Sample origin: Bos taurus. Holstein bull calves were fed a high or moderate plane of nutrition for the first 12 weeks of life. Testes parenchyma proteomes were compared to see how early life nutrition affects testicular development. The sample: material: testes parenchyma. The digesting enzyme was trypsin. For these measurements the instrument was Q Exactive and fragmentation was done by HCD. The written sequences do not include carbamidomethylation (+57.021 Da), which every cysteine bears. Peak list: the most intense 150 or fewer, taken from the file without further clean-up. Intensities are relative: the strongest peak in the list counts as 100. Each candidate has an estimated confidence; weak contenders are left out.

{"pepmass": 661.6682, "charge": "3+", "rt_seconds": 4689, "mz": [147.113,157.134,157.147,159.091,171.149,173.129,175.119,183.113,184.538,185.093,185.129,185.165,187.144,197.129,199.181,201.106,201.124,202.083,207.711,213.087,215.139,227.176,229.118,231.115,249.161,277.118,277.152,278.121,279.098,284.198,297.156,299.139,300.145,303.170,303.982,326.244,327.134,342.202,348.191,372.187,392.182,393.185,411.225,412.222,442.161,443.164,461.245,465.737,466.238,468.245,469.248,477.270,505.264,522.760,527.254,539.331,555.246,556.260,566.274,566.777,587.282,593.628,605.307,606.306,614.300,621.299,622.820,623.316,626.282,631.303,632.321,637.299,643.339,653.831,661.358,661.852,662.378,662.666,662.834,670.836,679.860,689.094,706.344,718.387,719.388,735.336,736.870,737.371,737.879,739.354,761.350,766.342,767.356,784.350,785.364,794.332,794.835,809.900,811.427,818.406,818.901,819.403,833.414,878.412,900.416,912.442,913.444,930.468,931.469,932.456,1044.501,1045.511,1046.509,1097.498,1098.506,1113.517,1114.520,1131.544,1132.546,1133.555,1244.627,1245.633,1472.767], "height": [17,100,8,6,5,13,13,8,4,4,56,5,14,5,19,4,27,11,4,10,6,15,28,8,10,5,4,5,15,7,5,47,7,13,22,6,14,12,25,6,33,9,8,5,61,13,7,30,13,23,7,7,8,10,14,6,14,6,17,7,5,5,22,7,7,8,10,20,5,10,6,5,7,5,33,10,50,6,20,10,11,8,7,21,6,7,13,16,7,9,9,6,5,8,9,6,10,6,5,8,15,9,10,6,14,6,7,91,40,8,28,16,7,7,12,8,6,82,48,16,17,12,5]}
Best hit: ALYYDLISNPDIHGTYK [99%]
Mods: none | Molecular formula: C92H135N21O28 | Theoretical neutral mass: 1981.9785 Da | Mass error: +2.1 ppm | Bond coverage: 14 of 16 | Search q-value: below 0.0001 | Protein: Pigment epithelium-derived factor (SERPINF1, Q95121) | Taxon: Bos taurus | Residues whose order the peaks leave open: A1-L2, T15-Y16
Peak annotations: y1 +K 147.113, y3 +TY 411.225, y4 +G 468.245, y5 +H 605.307, y6 +I 718.387, y7 +D 833.414, y8 +P 930.468, y8++ 465.737, y9 +N 1044.501, y9++ 522.760, y10 +S 1131.544, y10++ 566.274, y11 +I 1244.627, y11++ 622.820, y13++ +DL 736.870, y14++ +Y 818.406, b2 +AL 185.129, b3 +Y 348.191, b5 +YD 626.282, y8-NH3 913.444, y11-NH3++ 614.300, a2 157.134, int IS-CO 173.129, int IS-H2O 183.113, int PD-CO 185.093, int LI-CO 199.181, int IS 201.124, int SN 202.083, int PD 213.087, int LI 227.176, int DL 229.118, int YD 279.098, int YY-CO 299.139, int YY 327.134, int DLI 342.202, int YDL 392.182, int ISNP 412.222, int YYD 442.161, int YDLI 505.264, int LYYD 555.246, int PDIHGT 621.299, int YY-CO isotope 300.145, int YDL isotope 393.185, int YYD isotope 443.164, y8++ isotope 466.238, y4 isotope 469.248, y10++ isotope 566.777, y5 isotope 606.306, y6 isotope 719.388, y13++ isotope 737.371, y13++ 2nd isotope 737.879, y14++ isotope 818.901, y14++ 2nd isotope 819.403, y8 isotope 931.469, y9 isotope 1045.511, y9 2nd isotope 1046.509, y10 isotope 1132.546, y10 2nd isotope 1133.555, y11 isotope 1245.633